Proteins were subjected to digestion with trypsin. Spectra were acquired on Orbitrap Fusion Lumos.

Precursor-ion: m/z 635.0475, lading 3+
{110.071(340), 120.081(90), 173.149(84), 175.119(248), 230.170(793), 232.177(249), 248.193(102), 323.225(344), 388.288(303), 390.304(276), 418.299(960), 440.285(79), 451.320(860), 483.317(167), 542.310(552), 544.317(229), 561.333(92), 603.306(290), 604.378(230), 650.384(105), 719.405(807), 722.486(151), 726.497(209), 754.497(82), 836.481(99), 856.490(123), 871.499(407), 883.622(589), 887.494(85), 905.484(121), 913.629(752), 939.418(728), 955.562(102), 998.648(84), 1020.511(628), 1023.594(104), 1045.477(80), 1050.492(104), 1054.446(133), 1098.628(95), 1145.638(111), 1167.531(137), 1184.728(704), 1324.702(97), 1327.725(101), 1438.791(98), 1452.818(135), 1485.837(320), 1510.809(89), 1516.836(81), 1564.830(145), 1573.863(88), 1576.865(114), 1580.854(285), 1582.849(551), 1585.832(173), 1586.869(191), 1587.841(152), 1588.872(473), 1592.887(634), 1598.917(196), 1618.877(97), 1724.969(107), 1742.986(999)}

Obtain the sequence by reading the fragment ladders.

Precursor: m/z 635.0475; charge: 3+; neutral mass: 1902.121 Da.

The y-ion series, read from the C-terminus, with a start of 19.018 (water plus a proton):
y1 451.320: +432.302 = K(+304.21)
y2 883.622: +432.302 = K(+304.21)
y3 998.648: +115.026 = D
y4 1184.728: +186.080 = W
y6 1485.837: +301.109 = perhaps D + W (order unknown)
Step from the last y ion to MH+: 417.29 = L/I with the terminal +304.21

Stepping through the b ions from the N-terminus, beginning from a proton (1.007):
b1 418.299: +417.292 = L/I with the terminal +304.21
b2 604.378: +186.079 = W
b3 719.405: +115.027 = D
b4 905.484: +186.079 = W
b5 1020.511: +115.027 = D
b6 1452.818: +432.307 = K(+304.21)
Difference between MH+ less water and the last b ion: 432.30 = K(+304.21)

Calculated mass 1902.119 Da; matched peptide (+304.21)-LWDWDK(+304.21)K(+304.21). Note that the steps do not separate L from I.

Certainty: 99%
Peak annotations: y1 451.320, y2 883.622, y3 998.648, y4 1184.728, y5^2 650.384, y6 1485.837, b1 418.299, b2 604.378, b3 719.405, b4 905.484, b5 1020.511, b6 1452.818, a1 390.304